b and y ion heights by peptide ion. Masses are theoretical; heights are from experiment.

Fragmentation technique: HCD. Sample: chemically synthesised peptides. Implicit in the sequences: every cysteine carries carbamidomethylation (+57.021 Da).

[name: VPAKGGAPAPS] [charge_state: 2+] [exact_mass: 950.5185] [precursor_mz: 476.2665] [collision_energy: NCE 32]
ProductMz,RA,label
197.1284,3,b2
203.1026,100,y2
268.1656,1,b3
274.1397,2,y3
291.1739,1,b7^2+
339.7003,3,b8^2+
371.1925,2,y4
375.2189,1,b9^2+
396.2605,2,b4
423.7452,1,b10^2+
426.7323,4,y10^2+
442.2296,1,y5
453.2820,1,b5
510.3035,1,b6
581.3406,12,b7
678.3933,3,b8
684.3675,1,y8
749.4304,37,b9
755.4046,3,y9
852.4574,4,y10
//

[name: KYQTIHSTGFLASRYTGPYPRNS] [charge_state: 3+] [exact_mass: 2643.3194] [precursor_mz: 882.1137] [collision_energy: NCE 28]
ProductMz,RA,label
292.1656,13,b2
420.2242,6,b3
521.2719,10,b4
634.3559,14,b5
771.4148,18,b6
843.4233,22,y15^2+
893.9472,15,y16^2+
937.4632,57,y17^2+
1005.9927,100,y18^2+
1062.5347,33,y19^2+
1113.0586,42,y20^2+
1177.0878,19,y21^2+
1258.6195,8,y22^2+
//

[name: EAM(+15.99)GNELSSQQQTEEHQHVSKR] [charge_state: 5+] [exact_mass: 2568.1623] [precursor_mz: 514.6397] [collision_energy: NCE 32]
ProductMz,RA,label
175.1190,32,y1
313.6903,13,y5^2+
390.2459,39,y3
446.2490,30,y7^2+
489.3144,17,y4
510.7703,23,y8^2+
575.2916,53,y9^2+
603.6260,36,y15^3+
625.8154,100,y10^2+
648.2294,76,b6
689.8447,66,y11^2+
753.8740,60,y12^2+
817.9033,22,y13^2+
861.4193,20,y14^2+
891.4908,13,y7
//

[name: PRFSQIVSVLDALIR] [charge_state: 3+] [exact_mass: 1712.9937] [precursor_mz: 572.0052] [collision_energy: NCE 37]
ProductMz,RA,label
175.1190,20,y1
201.1184,2,b3^2+
254.1611,2,b2
288.2030,6,y2
308.6637,21,b5^2+
365.2057,8,b6^2+
401.2871,8,y3
414.7400,1,b7^2+
458.2560,6,b8^2+
472.3242,53,y4
488.2616,6,b4
587.3511,62,y5
616.3202,94,b5
700.4352,67,y6
729.4042,60,b6
799.5036,21,y7
828.4727,12,b7
886.5356,100,y8
915.5047,11,b8
985.6041,15,y9
1014.5731,12,b9
//

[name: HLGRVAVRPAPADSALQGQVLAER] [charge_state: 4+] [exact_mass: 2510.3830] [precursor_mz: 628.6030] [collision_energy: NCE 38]
ProductMz,RA,label
175.1190,27,y1
244.6450,1,y4^2+
251.1503,10,b2
282.1743,1,b5^2+
304.1616,6,y2
353.2174,1,b10^3+
375.1987,25,y3
385.5684,1,b11^3+
409.2474,2,b12^3+
445.2776,3,b8^2+
447.5897,13,b13^3+
464.2728,2,b4
476.6004,9,b14^3+
488.2827,50,y4
500.2794,2,b15^3+
529.3225,4,b10^2+
587.3511,36,y5
599.6675,1,b18^3+
613.3674,5,b12^2+
670.8809,100,b13^2+
683.3798,1,y20^3+
714.3969,47,b14^2+
715.4097,29,y6
735.4135,3,y21^3+
749.9155,85,b15^2+
754.4206,2,y22^3+
772.4312,68,y7
806.4575,26,b16^2+
870.4868,5,b17^2+
889.5479,2,b8
898.9976,6,b18^2+
900.4897,27,y8
963.0269,4,b19^2+
1013.5738,4,y9
//

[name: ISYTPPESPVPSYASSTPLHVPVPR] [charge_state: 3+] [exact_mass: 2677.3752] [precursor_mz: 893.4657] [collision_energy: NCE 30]
ProductMz,RA,label
201.1234,4,b2
272.1717,2,y2
364.1867,3,b3
457.7822,8,y8^2+
465.2344,11,b4
468.2929,23,y4
567.3613,4,y5
704.4202,3,y6
804.4307,25,y15^2+
902.4912,9,y17^2+
914.5571,20,y8
946.0073,6,y18^2+
1059.0549,21,y20^2+
1107.5813,100,y21^2+
1158.1051,3,y22^2+
1607.8540,9,y15
//